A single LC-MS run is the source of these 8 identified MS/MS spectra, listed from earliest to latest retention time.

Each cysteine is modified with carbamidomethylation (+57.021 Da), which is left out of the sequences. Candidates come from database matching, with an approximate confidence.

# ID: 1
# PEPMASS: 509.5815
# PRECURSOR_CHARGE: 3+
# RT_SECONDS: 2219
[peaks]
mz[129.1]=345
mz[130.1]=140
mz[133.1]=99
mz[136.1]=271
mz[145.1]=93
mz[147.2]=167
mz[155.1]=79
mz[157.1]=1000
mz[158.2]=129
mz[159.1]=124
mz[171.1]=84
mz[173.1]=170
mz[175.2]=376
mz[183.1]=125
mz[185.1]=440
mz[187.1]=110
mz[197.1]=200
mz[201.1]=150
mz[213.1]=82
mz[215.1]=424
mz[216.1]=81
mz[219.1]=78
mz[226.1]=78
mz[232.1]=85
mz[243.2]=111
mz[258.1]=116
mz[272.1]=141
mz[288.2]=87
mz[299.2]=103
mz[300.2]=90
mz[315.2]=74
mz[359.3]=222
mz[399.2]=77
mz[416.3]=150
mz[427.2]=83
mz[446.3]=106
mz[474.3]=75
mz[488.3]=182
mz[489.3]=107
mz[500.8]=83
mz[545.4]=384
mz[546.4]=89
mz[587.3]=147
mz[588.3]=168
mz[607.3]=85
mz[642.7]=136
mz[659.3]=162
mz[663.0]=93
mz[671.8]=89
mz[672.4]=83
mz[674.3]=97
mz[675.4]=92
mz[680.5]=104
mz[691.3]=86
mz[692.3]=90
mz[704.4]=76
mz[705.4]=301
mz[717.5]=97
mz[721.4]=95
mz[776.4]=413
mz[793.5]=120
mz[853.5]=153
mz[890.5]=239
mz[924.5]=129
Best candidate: ALEAAM(+15.99)AGHNADALR, 99%
Share of listed intensity explained: 34%; Precursor neutral mass: 1525.723 Da
Peak labels:
* 157.1 = a2 or y1-H2O
* 185.1 = b2
* 545.4 = y5
* 175.2 = y1
* 359.3 = y3
* 659.3 = y6
* 853.5 = y8
* 924.5 = y9
* 674.3 = b7
* 671.8 = y13^2+
* 546.4 = y5 13C
* 288.2 = y2
* 607.3 = y12^2+
* 427.2 = y8^2+
* 474.3 = y4

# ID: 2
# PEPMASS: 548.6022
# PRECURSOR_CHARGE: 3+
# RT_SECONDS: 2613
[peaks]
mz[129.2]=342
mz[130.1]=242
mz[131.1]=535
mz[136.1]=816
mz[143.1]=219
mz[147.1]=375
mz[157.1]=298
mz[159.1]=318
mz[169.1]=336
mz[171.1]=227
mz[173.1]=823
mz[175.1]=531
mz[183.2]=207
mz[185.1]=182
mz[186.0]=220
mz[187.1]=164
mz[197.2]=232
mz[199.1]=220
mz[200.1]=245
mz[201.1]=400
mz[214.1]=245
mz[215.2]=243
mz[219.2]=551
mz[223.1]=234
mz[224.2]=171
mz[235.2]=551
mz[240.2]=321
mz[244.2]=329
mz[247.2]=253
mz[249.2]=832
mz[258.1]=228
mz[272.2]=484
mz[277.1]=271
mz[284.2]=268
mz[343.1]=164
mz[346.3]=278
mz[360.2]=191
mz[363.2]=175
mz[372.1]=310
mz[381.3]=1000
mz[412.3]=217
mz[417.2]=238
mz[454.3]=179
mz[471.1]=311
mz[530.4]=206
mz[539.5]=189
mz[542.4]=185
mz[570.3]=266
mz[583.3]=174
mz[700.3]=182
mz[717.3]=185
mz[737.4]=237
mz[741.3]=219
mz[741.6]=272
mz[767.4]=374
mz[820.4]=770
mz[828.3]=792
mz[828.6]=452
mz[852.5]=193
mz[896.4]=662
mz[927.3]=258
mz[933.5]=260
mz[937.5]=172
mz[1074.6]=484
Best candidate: VNEQVFVSGTSDPHK, 99%
Share of listed intensity explained: 27%; Precursor neutral mass: 1642.785 Da
Peak labels:
* 381.3 = y3
* 828.3 = y8
* 1074.6 = y10
* 147.1 = y1
* 129.2 = y1-H2O
* 471.1 = b4
* 277.1 = y8^3+
* 284.2 = y2
* 570.3 = b5
* 927.3 = y9
* 214.1 = b2
* 197.2 = b2-NH3
* 186.0 = a2
* 741.3 = y7
* 717.3 = b6
* 700.3 = b6-NH3
* 583.3 = y5

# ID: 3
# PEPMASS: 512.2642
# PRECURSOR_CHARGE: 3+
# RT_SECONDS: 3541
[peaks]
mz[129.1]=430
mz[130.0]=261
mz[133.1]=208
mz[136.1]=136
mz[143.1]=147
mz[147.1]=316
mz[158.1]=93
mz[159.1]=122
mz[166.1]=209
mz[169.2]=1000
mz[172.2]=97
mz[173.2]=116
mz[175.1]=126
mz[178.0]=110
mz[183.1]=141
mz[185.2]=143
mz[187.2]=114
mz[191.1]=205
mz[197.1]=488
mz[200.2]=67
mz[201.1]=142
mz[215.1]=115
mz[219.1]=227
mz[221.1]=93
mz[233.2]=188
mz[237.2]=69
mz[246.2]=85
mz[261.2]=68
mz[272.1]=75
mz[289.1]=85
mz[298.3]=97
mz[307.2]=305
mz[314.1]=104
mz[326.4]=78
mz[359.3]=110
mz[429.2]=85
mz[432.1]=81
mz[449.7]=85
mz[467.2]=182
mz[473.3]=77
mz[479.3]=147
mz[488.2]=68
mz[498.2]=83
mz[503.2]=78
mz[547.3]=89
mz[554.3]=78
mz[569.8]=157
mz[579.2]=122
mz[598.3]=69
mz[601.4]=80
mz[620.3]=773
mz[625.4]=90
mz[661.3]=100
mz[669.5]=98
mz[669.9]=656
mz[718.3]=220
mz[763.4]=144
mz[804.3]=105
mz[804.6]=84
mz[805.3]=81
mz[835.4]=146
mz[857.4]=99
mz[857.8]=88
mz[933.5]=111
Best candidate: VPVTFRPLASCCK, 99%
Share of listed intensity explained: 45%; Precursor neutral mass: 1533.771 Da
Peak labels:
* 169.2 = a2
* 620.3 = y10^2+
* 669.9 = y11^2+
* 197.1 = b2
* 129.1 = y1-H2O
* 147.1 = y1
* 307.2 = y2
* 718.3 = y12^2+
* 467.2 = y3
* 569.8 = y9^2+
* 835.4 = y7
* 625.4 = y5
* 554.3 = y4

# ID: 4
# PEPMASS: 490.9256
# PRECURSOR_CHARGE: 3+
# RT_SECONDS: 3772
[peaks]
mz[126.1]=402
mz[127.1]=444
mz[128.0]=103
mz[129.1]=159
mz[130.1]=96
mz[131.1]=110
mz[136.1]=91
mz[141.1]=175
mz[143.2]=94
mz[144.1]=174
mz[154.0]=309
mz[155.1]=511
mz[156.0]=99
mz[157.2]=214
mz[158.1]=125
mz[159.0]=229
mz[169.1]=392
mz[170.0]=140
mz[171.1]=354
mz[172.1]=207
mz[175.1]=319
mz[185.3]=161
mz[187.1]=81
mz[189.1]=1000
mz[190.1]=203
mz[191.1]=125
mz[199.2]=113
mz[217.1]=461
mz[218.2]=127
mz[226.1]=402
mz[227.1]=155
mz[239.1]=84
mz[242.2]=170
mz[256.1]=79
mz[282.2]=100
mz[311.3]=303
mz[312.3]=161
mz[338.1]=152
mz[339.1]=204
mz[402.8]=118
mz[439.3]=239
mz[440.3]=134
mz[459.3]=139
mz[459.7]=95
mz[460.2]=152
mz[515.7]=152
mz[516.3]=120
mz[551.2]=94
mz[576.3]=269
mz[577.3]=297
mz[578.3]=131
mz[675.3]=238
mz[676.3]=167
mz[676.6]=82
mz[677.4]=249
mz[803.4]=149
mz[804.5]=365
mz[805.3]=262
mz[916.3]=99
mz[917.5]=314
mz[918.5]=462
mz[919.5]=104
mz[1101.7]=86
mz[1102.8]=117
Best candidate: SEGPAILQVHTYR, 99%
Share of listed intensity explained: 25%; Precursor neutral mass: 1469.755 Da
Peak labels:
* 189.1 = a2
* 217.1 = b2
* 175.1 = y1
* 576.3 = y4
* 439.3 = y3
* 675.3 = y5
* 157.2 = y1-H2O
* 338.1 = y2
* 803.4 = y6
* 199.2 = b2-H2O
* 136.1 = imm. Y
* 256.1 = b3-H2O

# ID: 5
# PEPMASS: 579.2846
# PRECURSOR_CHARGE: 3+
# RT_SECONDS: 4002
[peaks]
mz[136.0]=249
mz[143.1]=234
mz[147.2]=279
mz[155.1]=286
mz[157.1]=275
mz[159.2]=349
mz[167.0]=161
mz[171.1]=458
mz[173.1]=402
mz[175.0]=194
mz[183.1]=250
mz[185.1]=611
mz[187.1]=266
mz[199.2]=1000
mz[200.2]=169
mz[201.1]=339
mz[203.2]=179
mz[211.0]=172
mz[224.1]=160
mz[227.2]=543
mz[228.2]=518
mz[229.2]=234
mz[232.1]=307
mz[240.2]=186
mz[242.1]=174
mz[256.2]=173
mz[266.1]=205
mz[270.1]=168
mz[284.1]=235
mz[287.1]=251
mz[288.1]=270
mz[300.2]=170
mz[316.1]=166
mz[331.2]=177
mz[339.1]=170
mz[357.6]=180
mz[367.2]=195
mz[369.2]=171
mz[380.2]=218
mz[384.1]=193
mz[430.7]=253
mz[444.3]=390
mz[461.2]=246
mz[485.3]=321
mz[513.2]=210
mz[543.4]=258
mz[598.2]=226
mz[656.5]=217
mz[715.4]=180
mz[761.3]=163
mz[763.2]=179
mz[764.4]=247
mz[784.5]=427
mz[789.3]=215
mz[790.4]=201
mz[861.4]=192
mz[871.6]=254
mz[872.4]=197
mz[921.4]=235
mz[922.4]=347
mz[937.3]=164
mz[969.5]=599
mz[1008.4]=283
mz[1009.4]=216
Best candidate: EAIDSVLSSASYQHTK, 90%
Share of listed intensity explained: 18%; Precursor neutral mass: 1734.832 Da
Peak labels:
* 173.1 = a2
* 201.1 = b2
* 1008.4 = y9
* 147.2 = y1
* 183.1 = b2-H2O
* 136.0 = imm. Y
* 461.2 = y8^2+
* 921.4 = y8
* 1009.4 = y9 13C
* 513.2 = y4
* 367.2 = y3-H2O
* 763.2 = y6

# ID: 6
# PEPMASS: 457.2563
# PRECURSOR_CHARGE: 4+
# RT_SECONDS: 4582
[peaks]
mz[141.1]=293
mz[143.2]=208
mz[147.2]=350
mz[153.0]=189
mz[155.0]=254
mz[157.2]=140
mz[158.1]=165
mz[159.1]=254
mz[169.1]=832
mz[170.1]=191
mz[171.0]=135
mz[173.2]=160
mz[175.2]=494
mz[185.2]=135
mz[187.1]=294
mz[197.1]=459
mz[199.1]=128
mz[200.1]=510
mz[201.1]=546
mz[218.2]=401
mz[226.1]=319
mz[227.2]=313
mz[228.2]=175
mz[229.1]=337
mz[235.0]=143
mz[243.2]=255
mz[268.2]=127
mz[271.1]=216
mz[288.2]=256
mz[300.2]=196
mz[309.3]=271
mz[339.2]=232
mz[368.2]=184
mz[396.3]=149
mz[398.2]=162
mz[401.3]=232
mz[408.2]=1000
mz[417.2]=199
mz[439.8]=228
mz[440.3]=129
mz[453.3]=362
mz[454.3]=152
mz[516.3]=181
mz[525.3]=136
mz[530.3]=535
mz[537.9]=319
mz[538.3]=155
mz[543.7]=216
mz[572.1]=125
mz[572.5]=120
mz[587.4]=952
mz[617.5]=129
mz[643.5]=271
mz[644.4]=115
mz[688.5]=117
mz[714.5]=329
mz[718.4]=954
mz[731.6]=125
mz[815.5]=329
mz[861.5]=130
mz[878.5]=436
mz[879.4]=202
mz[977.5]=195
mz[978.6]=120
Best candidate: KVPAGLGEPVFDRLEAK, 99%
Share of listed intensity explained: 20%; Precursor neutral mass: 1824.996 Da
Peak labels:
* 200.1 = a2 or y2-H2O
* 878.5 = y7
* 218.2 = y2
* 453.3 = b5
* 147.2 = y1
* 537.9 = y9^2+
* 439.8 = y7^2+
* 879.4 = y7 13C
* 977.5 = y8
* 454.3 = b5 13C
* 396.3 = b4
* 861.5 = y7-NH3
* 731.6 = y6 or b14-H2O^2+
* 978.6 = y8 13C

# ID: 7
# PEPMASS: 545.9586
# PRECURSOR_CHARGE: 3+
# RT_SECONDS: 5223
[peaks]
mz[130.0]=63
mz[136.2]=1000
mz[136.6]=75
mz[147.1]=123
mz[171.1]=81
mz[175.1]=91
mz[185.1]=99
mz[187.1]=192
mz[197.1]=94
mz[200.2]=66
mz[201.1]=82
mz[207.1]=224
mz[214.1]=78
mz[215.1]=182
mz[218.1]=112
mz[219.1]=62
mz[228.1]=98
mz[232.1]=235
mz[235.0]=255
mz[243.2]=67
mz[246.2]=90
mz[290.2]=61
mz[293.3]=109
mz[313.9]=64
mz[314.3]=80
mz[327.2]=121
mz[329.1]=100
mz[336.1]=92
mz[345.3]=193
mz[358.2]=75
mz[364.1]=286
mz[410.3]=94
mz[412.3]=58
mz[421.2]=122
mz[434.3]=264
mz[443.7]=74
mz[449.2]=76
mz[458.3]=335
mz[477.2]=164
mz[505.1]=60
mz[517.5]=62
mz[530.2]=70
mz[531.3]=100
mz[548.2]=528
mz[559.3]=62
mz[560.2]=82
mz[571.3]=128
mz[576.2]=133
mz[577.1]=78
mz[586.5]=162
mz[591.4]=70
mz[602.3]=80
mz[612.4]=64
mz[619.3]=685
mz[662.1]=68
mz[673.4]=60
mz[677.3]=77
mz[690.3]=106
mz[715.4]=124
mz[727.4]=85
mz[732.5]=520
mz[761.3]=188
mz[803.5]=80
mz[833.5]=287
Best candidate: YAEIVNITLANGTTR, 99%
Share of listed intensity explained: 51%; Precursor neutral mass: 1634.854 Da
Peak labels:
* 136.2 = imm. Y
* 619.3 = y6
* 548.2 = y5
* 732.5 = y7
* 833.5 = y8
* 364.1 = b3
* 434.3 = y4
* 235.0 = b2
* 207.1 = a2
* 477.2 = b4
* 576.2 = b5
* 690.3 = b6
* 336.1 = a3
* 175.1 = y1
* 602.3 = y6-NH3 or b11^2+
* 803.5 = b7
* 530.2 = y5-H2O
* 673.4 = b6-NH3

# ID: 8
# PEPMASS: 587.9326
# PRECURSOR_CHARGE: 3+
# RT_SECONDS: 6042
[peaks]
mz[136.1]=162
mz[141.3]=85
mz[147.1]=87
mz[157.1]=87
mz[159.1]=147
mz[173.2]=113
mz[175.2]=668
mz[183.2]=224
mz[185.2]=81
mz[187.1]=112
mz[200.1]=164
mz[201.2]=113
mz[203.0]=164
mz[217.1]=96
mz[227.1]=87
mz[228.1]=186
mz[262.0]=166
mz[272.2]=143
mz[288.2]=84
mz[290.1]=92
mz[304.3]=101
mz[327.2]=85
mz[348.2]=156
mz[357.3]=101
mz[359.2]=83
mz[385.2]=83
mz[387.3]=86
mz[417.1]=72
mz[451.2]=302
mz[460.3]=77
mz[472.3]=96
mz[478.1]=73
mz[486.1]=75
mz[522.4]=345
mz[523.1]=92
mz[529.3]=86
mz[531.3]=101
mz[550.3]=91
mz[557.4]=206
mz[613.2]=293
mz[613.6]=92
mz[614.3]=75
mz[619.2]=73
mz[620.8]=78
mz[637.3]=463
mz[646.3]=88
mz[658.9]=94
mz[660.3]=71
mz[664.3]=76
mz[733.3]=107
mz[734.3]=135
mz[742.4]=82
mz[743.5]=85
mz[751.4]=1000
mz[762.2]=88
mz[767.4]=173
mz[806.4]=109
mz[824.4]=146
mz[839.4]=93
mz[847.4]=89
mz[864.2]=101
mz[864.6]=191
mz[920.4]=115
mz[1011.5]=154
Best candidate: AMSIM(+15.99)NSFINDAFER, 99%
Share of listed intensity explained: 42%; Precursor neutral mass: 1760.776 Da
Peak labels:
* 751.4 = y6 or b7
* 175.2 = y1
* 637.3 = y5
* 522.4 = y4
* 451.2 = y3
* 864.6 = y7
* 1011.5 = y8 or b9
* 272.2 = b3-H2O
* 733.3 = y6-H2O or b7-H2O
* 304.3 = y2
* 550.3 = b5
* 847.4 = y7-NH3
* 646.3 = b6-H2O
* 620.8 = b11^2+
* 664.3 = b6
* 619.2 = y5-H2O

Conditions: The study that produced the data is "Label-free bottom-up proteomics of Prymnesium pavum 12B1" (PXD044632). The sample analysed here came from Prymnesium parvum. Conditions of this sample: strain: 12B1; material: lyophilized cell pellet; extract: tryptic peptides (urea/SDS lysate). Proteolysis: trypsin. MS/MS on Orbitrap Fusion, fragmentation by HCD. The fragment scans are low resolution (about ±0.5 m/z).